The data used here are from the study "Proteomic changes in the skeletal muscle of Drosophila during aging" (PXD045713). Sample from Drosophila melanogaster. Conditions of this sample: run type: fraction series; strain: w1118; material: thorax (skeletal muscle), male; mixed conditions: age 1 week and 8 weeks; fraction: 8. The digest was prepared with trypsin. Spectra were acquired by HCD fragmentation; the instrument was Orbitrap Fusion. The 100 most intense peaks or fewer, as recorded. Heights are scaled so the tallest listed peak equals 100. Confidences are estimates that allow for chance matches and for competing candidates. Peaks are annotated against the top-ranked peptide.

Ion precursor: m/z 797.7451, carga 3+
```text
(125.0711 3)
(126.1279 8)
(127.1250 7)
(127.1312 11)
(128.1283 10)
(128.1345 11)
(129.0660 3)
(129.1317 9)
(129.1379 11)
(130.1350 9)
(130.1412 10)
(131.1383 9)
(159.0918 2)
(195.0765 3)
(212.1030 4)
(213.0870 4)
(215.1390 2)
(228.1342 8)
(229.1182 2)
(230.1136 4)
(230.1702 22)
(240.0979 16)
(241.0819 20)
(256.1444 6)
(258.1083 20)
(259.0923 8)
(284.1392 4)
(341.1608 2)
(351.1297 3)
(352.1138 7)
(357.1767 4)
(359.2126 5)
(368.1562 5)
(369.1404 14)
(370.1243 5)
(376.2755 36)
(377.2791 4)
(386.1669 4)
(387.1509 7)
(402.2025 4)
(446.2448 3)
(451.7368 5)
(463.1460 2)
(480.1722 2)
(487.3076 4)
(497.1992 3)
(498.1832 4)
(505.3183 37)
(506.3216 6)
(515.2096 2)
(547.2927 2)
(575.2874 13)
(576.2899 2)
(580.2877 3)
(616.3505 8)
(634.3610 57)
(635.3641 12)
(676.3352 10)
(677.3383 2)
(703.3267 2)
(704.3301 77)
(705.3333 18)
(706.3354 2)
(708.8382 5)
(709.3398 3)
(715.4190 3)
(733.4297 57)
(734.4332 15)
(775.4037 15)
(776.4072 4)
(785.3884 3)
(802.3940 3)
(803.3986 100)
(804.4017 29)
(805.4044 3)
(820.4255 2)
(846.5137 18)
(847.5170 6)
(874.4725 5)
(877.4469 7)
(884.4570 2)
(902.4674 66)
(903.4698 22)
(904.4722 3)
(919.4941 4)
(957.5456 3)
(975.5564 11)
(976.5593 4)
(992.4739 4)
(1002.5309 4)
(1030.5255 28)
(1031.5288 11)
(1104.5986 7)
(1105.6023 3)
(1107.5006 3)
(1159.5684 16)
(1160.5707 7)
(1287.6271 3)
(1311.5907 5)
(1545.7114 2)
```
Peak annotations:
376.2755: y1
505.3183: y2
634.3610: y3
733.4297: y4
846.5137: y5
975.5564: y6
1104.5986: y7
359.2126: b1
446.2448: b2
575.2874: b3
704.3301: b4
803.3986: b5
902.4674: b6
1030.5255: b7
1159.5684: b8
1287.6271: b9
1545.7114: b11
487.3076: y2-H2O
616.3505: y3-H2O
715.4190: y4-H2O
957.5456: y6-H2O
785.3884: b5-H2O
884.4570: b6-H2O
547.2927: a3
676.3352: a4
775.4037: a5
874.4725: a6
1002.5309: a7
228.1342: int. VQ
229.1182: int. EV
230.1136: int. QE-CO
240.0979: int. QE-H2O
241.0819: int. EE-H2O
258.1083: int. QE
259.0923: int. EE
357.1767: int. VQE
368.1562: int. QEQ-H2O
369.1404: int. EQE-H2O
386.1669: int. QEQ
387.1509: int. EQE
515.2096: int. QEQE
230.1702: whole tag
126.1279: reporter
127.1250: reporter
127.1312: reporter
128.1283: reporter
128.1345: reporter
129.1317: reporter
129.1379: reporter
130.1350: reporter
130.1412: reporter
131.1383: reporter
377.2791: y1 M+1
506.3216: y2 M+1
576.2899: b3 M+1
635.3641: y3 M+1
677.3383: a4 M+1
705.3333: b4 M+1
706.3354: b4 M+2
734.4332: y4 M+1
776.4072: a5 M+1
804.4017: b5 M+1
805.4044: b5 M+2
847.5170: y5 M+1
903.4698: b6 M+1
904.4722: b6 M+2
976.5593: y6 M+1
1031.5288: b7 M+1
1105.6023: y7 M+1
1160.5707: b8 M+1
Interpretation: [TMT6plex]-ESEEVVQEQEEIVEEK[TMT6plex], probability 99%
Mods: a TMT 6/10/11-plex tag on the N-terminus and a TMT 6/10/11-plex tag on K16
Formula: C96[13C]8H169N21[15N]2O40
Monoisotopic mass: 2390.2106 Da
Precursor error: +1.2 ppm
Intensity explained: 90%
Organism: Drosophila melanogaster
Stretches of unproven order: none